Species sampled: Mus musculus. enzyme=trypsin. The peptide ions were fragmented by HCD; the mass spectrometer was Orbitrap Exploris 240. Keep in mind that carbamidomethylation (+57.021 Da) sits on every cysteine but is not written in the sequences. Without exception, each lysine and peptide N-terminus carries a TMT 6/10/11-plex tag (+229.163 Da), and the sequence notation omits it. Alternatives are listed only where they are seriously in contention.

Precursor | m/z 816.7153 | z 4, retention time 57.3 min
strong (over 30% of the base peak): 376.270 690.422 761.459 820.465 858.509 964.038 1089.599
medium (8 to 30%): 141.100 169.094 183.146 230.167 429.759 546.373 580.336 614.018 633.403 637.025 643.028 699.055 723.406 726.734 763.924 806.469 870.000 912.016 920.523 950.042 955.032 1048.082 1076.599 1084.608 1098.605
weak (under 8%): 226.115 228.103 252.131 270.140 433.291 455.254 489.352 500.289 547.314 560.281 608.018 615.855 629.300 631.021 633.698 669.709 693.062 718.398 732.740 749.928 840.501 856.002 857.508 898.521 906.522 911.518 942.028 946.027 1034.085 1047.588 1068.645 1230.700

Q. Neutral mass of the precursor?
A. 3262.832 Da, from (m/z − 1.00728) × 4.

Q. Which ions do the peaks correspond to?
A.
PA-CO internal: 141.100
PA internal: 169.094
PQ internal: 226.115
cleaved tag: 230.167
PAT-H2O internal: 252.131
PAT internal: 270.140
y1: 376.270
y7 2+: 429.759
y2: 489.352
y3: 546.373
b10 3+: 547.314
b11 3+: 580.336
b12 3+: 614.018
b6 2+: 615.855
y4: 633.403
b13 3+: 643.028
y5: 690.422
b15 3+: 699.055
b16 3+: 732.740
y6: 761.459
b9 2+: 763.924
b10 2+: 820.465
y7-H2O: 840.501
y7: 858.509
b11 2+: 870.000
b12-H2O 2+: 911.518
b12-NH3 2+: 912.016
b12 2+: 920.523
b13-H2O 2+: 955.032
b13 2+: 964.038
b15 2+: 1048.082
y9: 1068.645
b16-H2O 2+: 1089.599
b16 2+: 1098.605
b6: 1230.700

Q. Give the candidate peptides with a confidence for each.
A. QTEREKPQALVTSPATPLPAGSGIK - 99%

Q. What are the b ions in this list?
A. b6, b9, b10, b11, b12, b13, b15 and b16.

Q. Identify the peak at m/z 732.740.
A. Ion b16 3+ is the peak at m/z 732.740: the first 16 residues (QTEREKPQALVTSPAT), charge 3+.